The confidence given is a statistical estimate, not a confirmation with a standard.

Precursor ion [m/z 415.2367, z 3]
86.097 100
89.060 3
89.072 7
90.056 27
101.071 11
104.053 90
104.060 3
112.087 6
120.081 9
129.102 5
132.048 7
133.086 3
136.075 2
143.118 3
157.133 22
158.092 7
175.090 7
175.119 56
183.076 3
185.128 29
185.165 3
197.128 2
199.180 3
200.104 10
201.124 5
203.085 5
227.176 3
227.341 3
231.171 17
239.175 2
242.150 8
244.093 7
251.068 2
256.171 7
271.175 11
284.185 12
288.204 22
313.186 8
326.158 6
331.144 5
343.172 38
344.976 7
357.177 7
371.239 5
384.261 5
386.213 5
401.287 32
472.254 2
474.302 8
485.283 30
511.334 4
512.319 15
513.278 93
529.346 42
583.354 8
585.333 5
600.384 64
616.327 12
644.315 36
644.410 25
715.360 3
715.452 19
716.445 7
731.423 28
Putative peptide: RADAVMAQLLR
Est. probability: 50%
Lower-ranked matches: RADAVMAQLIR (prob. 50%)
Measured neutral mass: 1242.688 Da
Marked peaks (first sequence): 86.097 = L/I immonium, 513.278 = b5+, 104.053 = M immonium, 600.384 = y5+, 175.119 = y1+, 529.346 = y4+, 343.172 = b3+, 644.315 = b6+, 401.287 = y3+, 485.283 = a5+, 731.423 = y6+, 288.204 = y2+, 512.319 = y4-NH3+, 616.327 = a6+, 101.071 = Q immonium, 271.175 = y2-NH3+, 200.104 = int(AQ), 313.186 = int(AQL), 583.354 = y5-NH3+, 242.150 = int(QL), 175.090 = int(MA-CO), 158.092 = y1-NH3+, 357.177 = int(ADAV), 112.087 = R-NH3 immonium, 331.144 = int(MAQ), 384.261 = y3-NH3+, 203.085 = int(MA), 511.334 = y4-H2O+, 199.180 = int(LL-CO), 715.360 = b7+, 227.176 = int(LL)

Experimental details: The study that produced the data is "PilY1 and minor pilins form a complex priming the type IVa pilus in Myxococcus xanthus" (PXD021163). The sample was prepared from Myxococcus xanthus DK 1622. Sample conditions: strain: DK1622 derivative. Digestion: trypsin. The mass spectrometer used for acquisition was Q Exactive.